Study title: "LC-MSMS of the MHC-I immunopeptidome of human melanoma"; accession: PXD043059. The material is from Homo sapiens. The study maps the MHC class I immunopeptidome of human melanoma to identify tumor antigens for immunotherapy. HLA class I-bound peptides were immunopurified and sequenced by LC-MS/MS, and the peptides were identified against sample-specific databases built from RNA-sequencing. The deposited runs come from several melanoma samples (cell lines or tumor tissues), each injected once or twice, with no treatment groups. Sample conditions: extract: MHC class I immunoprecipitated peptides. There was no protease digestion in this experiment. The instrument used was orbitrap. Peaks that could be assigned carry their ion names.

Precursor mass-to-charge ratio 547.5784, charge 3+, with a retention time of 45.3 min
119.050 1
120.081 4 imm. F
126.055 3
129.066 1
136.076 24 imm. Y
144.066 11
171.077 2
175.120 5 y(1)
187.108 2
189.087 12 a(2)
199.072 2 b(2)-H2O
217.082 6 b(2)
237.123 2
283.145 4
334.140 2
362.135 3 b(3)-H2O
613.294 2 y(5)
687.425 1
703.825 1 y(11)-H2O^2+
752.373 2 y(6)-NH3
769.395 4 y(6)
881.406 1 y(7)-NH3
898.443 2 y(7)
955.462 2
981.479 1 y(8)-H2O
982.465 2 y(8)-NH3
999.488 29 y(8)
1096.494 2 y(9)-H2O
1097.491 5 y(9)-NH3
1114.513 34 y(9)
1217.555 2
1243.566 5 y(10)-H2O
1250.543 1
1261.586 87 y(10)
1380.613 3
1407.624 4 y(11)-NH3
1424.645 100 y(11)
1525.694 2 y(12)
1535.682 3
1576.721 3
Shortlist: {"DTYFDTERSSTYR": 0.99}
PTMs: none | Error: +1.2 ppm | Backbone bonds with an ion: 9 of 12 | Source protein: Beta-secretase 2 (BACE2, Q9Y5Z0) | Taxon: Homo sapiens | Residues whose order the peaks leave open: S9-Y12